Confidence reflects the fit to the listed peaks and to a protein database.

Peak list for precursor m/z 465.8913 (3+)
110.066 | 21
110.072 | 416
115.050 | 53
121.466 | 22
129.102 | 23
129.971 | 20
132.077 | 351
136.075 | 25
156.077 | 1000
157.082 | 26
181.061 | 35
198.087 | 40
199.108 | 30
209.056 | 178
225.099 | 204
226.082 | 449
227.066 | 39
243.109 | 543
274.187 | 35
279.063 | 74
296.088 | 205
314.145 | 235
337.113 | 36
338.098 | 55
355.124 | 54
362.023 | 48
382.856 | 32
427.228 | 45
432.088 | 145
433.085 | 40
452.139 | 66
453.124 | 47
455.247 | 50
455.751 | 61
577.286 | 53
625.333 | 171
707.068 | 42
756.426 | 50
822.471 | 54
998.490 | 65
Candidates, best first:
1. NQEDQRPTIASH [99%]
Formula: C56H90N20O22; Mass error: -1.3 ppm; Backbone bonds with an ion: 7 of 11; Residues the ladder does not order: N1-Q2, E3-D4, Q5-R6, P7-T8
Annotated peaks:
110.072 imm(H)
156.077 y1
199.108 PT internal
225.099 b2-18
226.082 b2-17
243.109 b2
314.145 y3
355.124 b3-17
427.228 y4
455.247 y8^2+
577.286 b10^2+
625.333 y6

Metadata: The sample was prepared from Homo sapiens. The experiment used HCD for fragmentation.